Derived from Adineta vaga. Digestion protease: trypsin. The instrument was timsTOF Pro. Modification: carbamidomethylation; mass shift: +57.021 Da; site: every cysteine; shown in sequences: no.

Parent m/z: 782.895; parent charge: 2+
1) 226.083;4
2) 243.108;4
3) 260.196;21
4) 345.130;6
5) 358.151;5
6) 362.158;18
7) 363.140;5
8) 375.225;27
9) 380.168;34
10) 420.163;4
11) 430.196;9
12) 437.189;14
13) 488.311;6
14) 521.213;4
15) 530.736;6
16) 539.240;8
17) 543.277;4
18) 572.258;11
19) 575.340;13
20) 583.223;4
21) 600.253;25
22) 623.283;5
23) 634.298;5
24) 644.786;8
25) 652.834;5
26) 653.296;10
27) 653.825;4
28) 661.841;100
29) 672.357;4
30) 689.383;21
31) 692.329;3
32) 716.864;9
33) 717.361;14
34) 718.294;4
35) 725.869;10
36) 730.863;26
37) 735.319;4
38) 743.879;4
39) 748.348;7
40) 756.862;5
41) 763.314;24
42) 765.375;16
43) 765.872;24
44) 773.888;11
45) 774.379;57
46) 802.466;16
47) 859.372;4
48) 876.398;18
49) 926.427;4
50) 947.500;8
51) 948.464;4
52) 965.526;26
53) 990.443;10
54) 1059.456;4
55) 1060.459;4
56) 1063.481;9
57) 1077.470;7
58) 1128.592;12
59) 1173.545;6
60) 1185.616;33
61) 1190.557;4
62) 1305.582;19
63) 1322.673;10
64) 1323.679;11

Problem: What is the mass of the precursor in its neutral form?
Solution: 1563.775 Da, from (m/z − 1.00728) × 2.

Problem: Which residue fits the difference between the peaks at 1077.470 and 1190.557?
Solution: Gap 113.087: leucine or isoleucine (L/I), residue mass 113.084.

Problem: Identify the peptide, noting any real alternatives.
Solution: NQHGYYLNSIDIK
How sure: confident, 99%

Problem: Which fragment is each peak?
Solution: 260.20 [y2]; 375.23 [y3]; 488.31 [y4]; 575.34 [y5]; 689.38 [y6]; 802.47 [y7]; 965.53 [y8]; 1128.59 [y9]; 1185.62 [y10]; 1322.67 [y11]; 661.84 [y11^2]; 725.87 [y12^2]; 243.11 [b2]; 380.17 [b3]; 437.19 [b4]; 600.25 [b5]; 763.31 [b6]; 876.40 [b7]; 990.44 [b8]; 1077.47 [b9]; 539.24 [b9^2]; 1190.56 [b10]; 1305.58 [b11]; 653.30 [b11^2]; 672.36 [y6-NH3]; 652.83 [y11-H2O^2]; 716.86 [y12-H2O^2]; 717.36 [y12-NH3^2]; 226.08 [b2-NH3]; 362.16 [b3-H2O]; 363.14 [b3-NH3]; 420.16 [b4-NH3]; 583.22 [b5-NH3]; 859.37 [b7-NH3]; 1059.46 [b9-H2O]; 644.79 [b11-NH3^2]; 572.26 [a5]; 735.32 [a6]; 773.89 [prec-H2O^2]; 774.38 [prec-NH3^2]; 358.15 [int. HGY]; 430.20 [int. NSID]; 521.21 [int. HGYY]; 1060.46 [b9-H2O+i]; 1323.68 [y11+i]

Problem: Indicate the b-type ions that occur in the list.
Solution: b2, b3, b4, b5, b6, b7, b8, b9, b10 and b11.